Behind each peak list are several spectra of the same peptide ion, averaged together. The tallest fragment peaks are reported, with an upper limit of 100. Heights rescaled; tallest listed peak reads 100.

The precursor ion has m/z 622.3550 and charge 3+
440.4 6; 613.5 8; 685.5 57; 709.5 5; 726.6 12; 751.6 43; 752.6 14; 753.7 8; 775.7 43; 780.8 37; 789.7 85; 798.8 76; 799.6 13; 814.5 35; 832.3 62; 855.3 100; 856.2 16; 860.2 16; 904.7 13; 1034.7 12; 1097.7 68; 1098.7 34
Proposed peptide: RIIGATRPWEAAPGTIR (90%)
Mods: none
Elemental formula: C83H137N27O22
Calculated mass: 1864.0431 Da
Matched intensity: 74%
Ion assignments: 440.4 = b4 | 685.5 = y7 | 751.6 = b7-NH3 | 752.6 = b7-NH3 iso1 | 780.8 = b15-H2O 2+ | 789.7 = b15 2+ | 798.8 = y15 2+ | 814.5 = y8 | 855.3 = y16 2+ | 1034.7 = b9-NH3 | 1097.7 = y10 | 1098.7 = y10 iso1

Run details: The origin of the sample is Zea mays. Fragmentation mode: HCD. MS2 resolution: low (0.5 m/z tolerance).